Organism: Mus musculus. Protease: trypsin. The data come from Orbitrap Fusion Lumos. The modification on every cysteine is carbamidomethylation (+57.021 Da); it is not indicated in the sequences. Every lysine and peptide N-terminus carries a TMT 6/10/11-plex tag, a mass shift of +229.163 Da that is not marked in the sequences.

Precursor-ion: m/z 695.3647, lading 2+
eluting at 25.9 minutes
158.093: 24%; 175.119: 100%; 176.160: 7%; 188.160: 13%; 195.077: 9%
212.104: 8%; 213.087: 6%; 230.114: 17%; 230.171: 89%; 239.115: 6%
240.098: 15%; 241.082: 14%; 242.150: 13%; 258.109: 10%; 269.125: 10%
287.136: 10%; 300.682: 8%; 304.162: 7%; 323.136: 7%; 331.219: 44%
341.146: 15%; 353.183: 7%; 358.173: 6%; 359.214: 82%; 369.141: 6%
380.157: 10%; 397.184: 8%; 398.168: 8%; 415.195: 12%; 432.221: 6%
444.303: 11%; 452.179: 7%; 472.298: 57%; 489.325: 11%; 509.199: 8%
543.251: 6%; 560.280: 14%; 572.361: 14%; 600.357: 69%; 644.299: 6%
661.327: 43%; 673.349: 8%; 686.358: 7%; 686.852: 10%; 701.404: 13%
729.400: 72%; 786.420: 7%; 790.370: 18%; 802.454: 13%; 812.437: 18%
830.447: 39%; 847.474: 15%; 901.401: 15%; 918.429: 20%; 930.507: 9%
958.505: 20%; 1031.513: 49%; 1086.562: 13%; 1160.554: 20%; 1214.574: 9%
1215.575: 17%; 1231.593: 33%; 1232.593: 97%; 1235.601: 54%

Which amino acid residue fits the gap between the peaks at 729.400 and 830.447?
With a residue mass of 101.048, threonine (T) matches the gap of 101.047.

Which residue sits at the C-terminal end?
That is arginine (R).

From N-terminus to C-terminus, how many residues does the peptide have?
Its length is 9 residues.

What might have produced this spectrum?
ELQETQQER 0.99

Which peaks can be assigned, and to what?
158.09  y1-NH3
175.12  y1
212.10  int TQ-H2O
230.11  int TQ
230.17  whole tag
240.10  int QE-H2O
242.15  int LQ
258.11  int QE
287.14  y2-NH3
304.16  y2
331.22  a1
358.17  int TQQ
359.21  b1
415.20  y3-NH3
432.22  y3
444.30  a2
472.30  b2
543.25  y4-NH3
560.28  y4
572.36  a3
600.36  b3
644.30  y5-NH3
661.33  y5
686.36  precursor-H2O(2+)
686.85  precursor-NH3(2+)
701.40  a4
729.40  b4
790.37  y6
802.45  a5
812.44  b5-H2O
830.45  b5
901.40  y7-NH3
918.43  y7
930.51  a6
958.51  b6
1031.51  y8
1086.56  b7

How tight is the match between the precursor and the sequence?
Expected m/z 695.3622; deviation +3.6 ppm.

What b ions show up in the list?
b1, b2, b3, b4, b5, b6 and b7.

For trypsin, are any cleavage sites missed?
None present.

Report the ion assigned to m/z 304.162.
The ion y2 gives the peak at m/z 304.162; it corresponds to the last 2 residues (ER), charge 1+.